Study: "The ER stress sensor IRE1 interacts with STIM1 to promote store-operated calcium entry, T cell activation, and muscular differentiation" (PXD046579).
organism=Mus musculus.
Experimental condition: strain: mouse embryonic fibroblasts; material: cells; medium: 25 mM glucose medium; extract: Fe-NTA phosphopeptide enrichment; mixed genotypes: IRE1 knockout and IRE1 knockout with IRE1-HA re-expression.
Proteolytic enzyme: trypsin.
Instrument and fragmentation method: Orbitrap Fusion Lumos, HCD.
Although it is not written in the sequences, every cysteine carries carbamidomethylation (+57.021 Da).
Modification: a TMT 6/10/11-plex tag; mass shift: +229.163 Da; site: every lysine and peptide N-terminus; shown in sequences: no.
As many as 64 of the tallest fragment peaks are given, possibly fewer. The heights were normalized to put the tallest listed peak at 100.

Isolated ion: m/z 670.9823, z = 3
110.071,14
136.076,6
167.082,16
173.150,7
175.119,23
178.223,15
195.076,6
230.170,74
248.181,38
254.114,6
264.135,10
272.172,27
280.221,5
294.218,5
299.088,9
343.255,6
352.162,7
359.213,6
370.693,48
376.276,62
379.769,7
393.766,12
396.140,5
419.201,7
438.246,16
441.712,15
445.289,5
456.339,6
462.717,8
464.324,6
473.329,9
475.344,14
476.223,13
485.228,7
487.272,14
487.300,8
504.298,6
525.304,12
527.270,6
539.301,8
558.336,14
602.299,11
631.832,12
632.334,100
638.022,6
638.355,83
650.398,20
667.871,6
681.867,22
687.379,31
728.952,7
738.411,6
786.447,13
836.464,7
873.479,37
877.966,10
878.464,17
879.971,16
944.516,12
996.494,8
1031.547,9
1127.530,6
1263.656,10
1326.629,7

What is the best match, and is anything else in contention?
1. EAGDS[Phospho]PNSASVEAALQR: near certain, 99%

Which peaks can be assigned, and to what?
ion	m/z
y1	175.119
intact tag	230.170
b1	359.213
b3	487.272
y4	487.300
y5	558.336
b4	602.299
y6	687.379
y7	786.447
y8	873.479
y9	944.516
y10	1031.547

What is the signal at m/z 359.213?
m/z 359.213 corresponds to b1, i.e. the first residue (E), charge 1+.

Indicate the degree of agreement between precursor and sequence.
Theoretical m/z = 670.9825, thus error = -0.4 ppm.

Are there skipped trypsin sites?
Zero missed sites.